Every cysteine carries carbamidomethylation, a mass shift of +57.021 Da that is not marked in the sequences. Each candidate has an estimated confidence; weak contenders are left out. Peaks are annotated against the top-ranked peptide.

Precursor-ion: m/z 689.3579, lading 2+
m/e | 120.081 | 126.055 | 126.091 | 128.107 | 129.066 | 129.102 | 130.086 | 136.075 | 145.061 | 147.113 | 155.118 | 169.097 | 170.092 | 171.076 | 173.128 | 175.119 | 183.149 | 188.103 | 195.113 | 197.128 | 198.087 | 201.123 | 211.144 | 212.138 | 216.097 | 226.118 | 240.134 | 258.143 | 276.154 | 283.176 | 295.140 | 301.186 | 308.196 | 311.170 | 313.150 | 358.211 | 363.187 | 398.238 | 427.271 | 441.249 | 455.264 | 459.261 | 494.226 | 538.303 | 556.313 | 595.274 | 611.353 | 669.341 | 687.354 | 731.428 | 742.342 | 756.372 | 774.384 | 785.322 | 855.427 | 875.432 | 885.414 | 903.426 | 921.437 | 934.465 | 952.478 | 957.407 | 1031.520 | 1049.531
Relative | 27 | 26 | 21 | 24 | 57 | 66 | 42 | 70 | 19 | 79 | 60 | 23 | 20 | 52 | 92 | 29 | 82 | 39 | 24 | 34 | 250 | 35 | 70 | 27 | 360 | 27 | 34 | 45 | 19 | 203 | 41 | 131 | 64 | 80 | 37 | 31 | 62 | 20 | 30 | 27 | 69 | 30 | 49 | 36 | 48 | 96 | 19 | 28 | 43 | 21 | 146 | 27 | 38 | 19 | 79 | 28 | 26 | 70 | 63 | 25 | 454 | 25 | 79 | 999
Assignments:
147.113: y1 +K
276.154: y2 +E
363.187: y3 +S
494.226: y4 +M
595.274: y5 +T
742.342: y6 +F
855.427: y7 +L
952.478: y8 +P
1049.531: y9 +P
129.066: b2 +AG
216.097: b3 +S
129.102: y1-H2O
130.086: y1-NH3
258.143: y2-H2O
934.465: y8-H2O
1031.520: y9-H2O
198.087: b3-H2O
311.170: b4-H2O
188.103: a3
145.061: internal GS
173.128: internal SL-CO
183.149: internal LP-CO
195.113: internal PP
201.123: internal SL
211.144: internal LP
308.196: internal LPP
358.211: internal PLF
455.264: internal PPLF
459.261: internal PLFT
556.313: internal PPLFT
687.354: internal PPLFTM
120.081: imm. F
Assignment: AGSLPPLFTMSEK
Assignment confidence: secure
Monoisotopic mass: 1376.7010 Da | Precursor mass error: +0.2 ppm | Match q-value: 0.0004 | Observed mass: 1376.701 Da

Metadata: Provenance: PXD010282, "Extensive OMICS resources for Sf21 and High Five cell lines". Organisms in this study: Spodoptera frugiperda and Trichoplusia ni. Recorded for this sample: strain: Sf21; material: cells; extract: tryptic peptides, high pH reversed-phase prefractionated; method: MaxQuant Andromeda peak list, HCD FTMS. Protease used: trypsin. Fragments with a clear isotope pattern were recalculated as singly charged ions.